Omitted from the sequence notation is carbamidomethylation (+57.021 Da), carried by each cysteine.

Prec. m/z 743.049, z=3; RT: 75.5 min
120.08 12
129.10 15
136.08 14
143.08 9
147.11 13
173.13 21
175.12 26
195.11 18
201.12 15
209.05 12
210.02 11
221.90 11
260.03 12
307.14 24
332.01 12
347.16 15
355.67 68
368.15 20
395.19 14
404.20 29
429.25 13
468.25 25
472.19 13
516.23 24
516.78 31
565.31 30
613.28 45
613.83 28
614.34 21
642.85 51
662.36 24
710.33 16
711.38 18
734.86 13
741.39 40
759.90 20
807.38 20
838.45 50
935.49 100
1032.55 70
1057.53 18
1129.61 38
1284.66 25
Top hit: QQQMPPPPPPPPPPPPAGGTGGK - 99%
Calculated mass: 2226.1256 Da | Intensity explained: 55% | Source protein: Insulin receptor substrate 4 (IRS4, O14654) | Stretches of unproven order: Q1-M4, P15-G22
Annotation:
935.49: y11
1032.55: y12
838.45: y10
613.28: b5
741.39: y9
1129.61: y13
516.78: y12++
565.31: y13++
613.83: y14++
468.25: y11++
516.23: b4
662.36: y15++
368.15: b3-NH3
807.38: b7
195.11: int PP
710.33: b6
129.10: y1-H2O
147.11: y1

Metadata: The sample is from Homo sapiens. Sample conditions: strain: HEK293T; material: cells; genotype: 3x-FLAG-viperin overexpression; treatment: anti-FLAG pull-down; extract: anti-FLAG immunoprecipitation. Proteins were digested with trypsin. Recorded with HCD fragmentation (instrument: Orbitrap Fusion).